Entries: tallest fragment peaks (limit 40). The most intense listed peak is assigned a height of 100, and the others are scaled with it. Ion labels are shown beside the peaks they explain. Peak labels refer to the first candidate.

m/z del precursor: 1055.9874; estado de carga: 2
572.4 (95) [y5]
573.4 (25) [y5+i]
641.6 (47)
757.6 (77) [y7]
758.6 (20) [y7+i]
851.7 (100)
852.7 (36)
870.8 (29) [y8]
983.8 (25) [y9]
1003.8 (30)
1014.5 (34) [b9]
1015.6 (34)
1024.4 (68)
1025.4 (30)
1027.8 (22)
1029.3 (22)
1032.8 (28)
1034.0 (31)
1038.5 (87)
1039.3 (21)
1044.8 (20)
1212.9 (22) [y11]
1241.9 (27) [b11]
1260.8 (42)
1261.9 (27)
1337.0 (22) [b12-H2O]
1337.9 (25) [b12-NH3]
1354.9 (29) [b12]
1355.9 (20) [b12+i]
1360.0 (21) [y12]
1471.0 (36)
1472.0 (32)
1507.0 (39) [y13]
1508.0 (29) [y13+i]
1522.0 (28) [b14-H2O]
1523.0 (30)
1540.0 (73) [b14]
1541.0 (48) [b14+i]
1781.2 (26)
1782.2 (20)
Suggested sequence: AGTM(ox)EVFM(ox)DNLLGQPDNVK
Certainty: fairly confident
Could also be: n/a
Formula: C89H143N23O32S2
Monoisotopic mass: 2109.9711 Da
Share of listed intensity explained: 47%
Bonds covered: 8 of 18
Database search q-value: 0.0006
Species: Selaginella moellendorffii
Neutral mass: 2109.960 Da
Residues the ladder does not order: A1-V6, G13-Q14, P15-K19

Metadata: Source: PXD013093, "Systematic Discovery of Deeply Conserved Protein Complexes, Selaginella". Sample source (organism): Selaginella moellendorffii. Experimental condition: run type: fraction series; material: green tissue; extract: native protein extract, size exclusion chromatography; fraction: SEC fraction 20. Proteins were proteolysed with trypsin. The measurements were made on Orbitrap Fusion Lumos. The fragment scans are low resolution (about ±0.5 m/z).